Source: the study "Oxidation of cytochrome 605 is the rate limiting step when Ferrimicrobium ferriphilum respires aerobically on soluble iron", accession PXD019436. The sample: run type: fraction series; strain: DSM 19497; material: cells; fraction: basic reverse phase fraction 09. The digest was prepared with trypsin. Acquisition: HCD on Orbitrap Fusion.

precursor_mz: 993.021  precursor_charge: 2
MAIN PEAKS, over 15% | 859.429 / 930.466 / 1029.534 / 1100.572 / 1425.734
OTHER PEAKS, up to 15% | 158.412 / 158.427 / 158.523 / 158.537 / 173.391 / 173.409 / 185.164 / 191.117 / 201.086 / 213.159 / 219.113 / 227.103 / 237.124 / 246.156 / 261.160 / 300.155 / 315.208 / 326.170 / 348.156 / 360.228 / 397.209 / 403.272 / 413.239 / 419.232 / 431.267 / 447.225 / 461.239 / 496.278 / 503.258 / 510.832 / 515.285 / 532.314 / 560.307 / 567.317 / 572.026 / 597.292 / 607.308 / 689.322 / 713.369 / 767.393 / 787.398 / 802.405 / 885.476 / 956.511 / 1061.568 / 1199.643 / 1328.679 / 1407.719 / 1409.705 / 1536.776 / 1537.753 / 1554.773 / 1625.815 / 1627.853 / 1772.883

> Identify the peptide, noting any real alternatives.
{"VIFAEPEVAVAGLGEQEAR": "very strong, 99%"}

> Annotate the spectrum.
185.16 a2
191.12 internal-FA-CO
201.09 internal-AE
213.16 b2
219.11 internal-FA
227.10 internal-EP
246.16 y2
261.16 internal-IF
300.16 internal-EVA
326.17 internal-PEV
348.16 internal-FAE
360.23 b3
397.21 internal-PEVA
403.27 a4
431.27 b4
461.24 internal-IFAE
496.28 internal-PEVAV
503.26 y4
532.31 a5
560.31 b5
567.32 internal-PEVAVA
689.32 y6
713.37 y14 2+
802.41 y7
859.43 y8
885.48 b8
930.47 y9
956.51 b9
1029.53 y10
1100.57 y11
1199.64 y12
1328.68 y13
1407.72 y14-H2O
1425.73 y14
1536.78 y15-H2O
1537.75 y15-NH3
1554.77 y15
1625.82 y16
1772.88 y17

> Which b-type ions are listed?
b2, b3, b4, b5, b8 and b9.

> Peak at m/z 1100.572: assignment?
That's y11 at m/z 1100.572, in other words the last 11 residues (AVAGLGEQEAR), charge 1+.